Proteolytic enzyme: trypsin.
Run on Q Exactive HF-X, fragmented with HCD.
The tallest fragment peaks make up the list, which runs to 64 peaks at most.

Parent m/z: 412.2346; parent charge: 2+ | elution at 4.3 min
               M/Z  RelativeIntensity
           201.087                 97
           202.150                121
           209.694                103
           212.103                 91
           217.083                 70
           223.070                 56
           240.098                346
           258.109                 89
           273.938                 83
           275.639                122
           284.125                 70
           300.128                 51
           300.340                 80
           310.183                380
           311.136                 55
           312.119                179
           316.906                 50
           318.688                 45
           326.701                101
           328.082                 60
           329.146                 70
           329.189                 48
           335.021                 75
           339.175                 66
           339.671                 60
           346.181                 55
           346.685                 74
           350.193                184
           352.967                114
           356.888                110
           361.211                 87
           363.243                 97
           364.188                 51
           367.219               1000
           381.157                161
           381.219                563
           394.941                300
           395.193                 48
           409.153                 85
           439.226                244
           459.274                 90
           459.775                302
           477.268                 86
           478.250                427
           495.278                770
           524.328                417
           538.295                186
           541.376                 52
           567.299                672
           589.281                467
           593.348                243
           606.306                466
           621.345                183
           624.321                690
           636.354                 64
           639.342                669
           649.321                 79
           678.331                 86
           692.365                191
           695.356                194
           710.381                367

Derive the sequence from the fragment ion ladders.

For precursor m/z 412.2346 and charge 2+: neutral mass 822.455 Da.

y series, C-terminal end first, starting from the mass of water plus a proton (19.018):
y2 310.183: +291.165 = a gap (could be K + Y, in either order)
y3 439.226: +129.043 = E
y4 538.295: +99.069 = V
y5 639.342: +101.047 = T
y6 710.381: +71.039 = A
Taking the last y ion from MH+ leaves 113.08 = L/I

These steps get as far as LATVE{291.165}, leaving the gaps open. Mass does not tell L from I, so L stands for either.

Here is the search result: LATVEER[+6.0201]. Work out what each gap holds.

The gap of 291.165 is ER[+6.0201], calculated 291.164.
Peptide mass: 822.454 Da (calculated).

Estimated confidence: very strong, 99%
Assignments: 310.183 = y2, 346.685 = y6-18(2+), 439.226 = y3, 538.295 = y4, 639.342 = y5, 692.365 = y6-18, 710.381 = y6